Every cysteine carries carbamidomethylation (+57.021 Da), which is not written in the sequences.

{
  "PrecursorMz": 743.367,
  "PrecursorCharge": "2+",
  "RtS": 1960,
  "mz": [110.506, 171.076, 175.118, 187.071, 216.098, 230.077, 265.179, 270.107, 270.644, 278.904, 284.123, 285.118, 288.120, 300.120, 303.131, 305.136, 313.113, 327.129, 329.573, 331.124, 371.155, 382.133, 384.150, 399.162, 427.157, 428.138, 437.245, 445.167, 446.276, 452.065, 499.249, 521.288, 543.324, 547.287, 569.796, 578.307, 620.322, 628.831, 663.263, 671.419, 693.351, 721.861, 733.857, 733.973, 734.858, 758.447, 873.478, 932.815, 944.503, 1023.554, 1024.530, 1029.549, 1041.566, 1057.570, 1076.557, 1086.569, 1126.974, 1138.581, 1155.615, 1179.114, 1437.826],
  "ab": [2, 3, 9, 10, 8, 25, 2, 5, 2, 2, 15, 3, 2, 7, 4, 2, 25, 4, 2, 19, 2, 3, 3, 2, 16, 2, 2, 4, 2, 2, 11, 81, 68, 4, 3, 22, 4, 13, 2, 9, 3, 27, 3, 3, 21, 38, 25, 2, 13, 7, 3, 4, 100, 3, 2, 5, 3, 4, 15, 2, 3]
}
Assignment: [+43.0058]-GETNPADSKPGTIR (firm)
Mods: carbamylation on the N-terminus | Formula: C60H100N20O24
Fragment annotation:
* 175.118 = y1
* 446.276 = y4
* 543.324 = y5
* 671.419 = y6
* 758.447 = y7
* 873.478 = y8
* 437.245 = y8(2+)
* 1041.566 = y10
* 521.288 = y10(2+)
* 1155.615 = y11
* 578.307 = y11(2+)
* 628.831 = y12(2+)
* 693.351 = y13(2+)
* 230.077 = b2
* 331.124 = b3
* 445.167 = b4
* 1023.554 = y10-H2O
* 1024.530 = y10-NH3
* 1138.581 = y11-NH3
* 569.796 = y11-NH3(2+)
* 620.322 = y12-NH3(2+)
* 313.113 = b3-H2O
* 427.157 = b4-H2O
* 428.138 = b4-NH3
* 303.131 = a3
* 734.858 = precursor-NH3(2+)
* 187.071 = internal-AD
* 216.098 = internal-TN
* 284.123 = internal-PAD
* 371.155 = internal-PADS
* 499.249 = internal-PADSK

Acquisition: The specimen is from Homo sapiens. Sample conditions: strain: HCA2-hTert; material: primary fibroblasts; genotype: wild type; treatment: heavy SILAC labeling (13C6 Arg, 13C6 Lys); time: 4 days of labeling; medium: SILAC MEM with 15% dialyzed FBS; setting: confluent quiescent culture; fraction: 2. The data were collected using HCD fragmentation.